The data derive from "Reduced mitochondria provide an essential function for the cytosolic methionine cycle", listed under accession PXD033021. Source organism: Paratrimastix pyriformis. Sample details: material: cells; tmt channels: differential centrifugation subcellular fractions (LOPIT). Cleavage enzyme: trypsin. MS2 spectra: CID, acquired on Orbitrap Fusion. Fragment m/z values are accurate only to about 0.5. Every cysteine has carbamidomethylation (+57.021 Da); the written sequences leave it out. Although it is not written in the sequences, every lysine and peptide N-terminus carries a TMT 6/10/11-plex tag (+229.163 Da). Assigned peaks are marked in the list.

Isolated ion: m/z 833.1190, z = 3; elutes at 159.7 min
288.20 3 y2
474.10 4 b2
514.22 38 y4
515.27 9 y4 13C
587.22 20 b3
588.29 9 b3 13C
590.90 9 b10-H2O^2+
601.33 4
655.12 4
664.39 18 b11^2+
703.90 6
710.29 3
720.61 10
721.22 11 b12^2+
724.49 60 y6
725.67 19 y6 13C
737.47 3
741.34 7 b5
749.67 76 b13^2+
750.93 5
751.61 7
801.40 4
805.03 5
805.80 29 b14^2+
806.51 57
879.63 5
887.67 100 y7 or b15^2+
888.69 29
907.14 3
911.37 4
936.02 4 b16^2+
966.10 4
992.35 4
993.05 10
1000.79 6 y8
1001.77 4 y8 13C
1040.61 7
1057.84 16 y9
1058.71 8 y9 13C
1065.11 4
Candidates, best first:
1) DEIPGDLASAELGLYPIPELR (confidence 99%)
Modified residues: only the fixed ones
Formula: C110[13C]4H182N25[15N]O36
Share of listed intensity explained: 72%
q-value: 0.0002
Organism: Paratrimastix pyriformis
Order taken from the database: D1-E2, P4-G5, D6-E11, P18-E19, L20-R21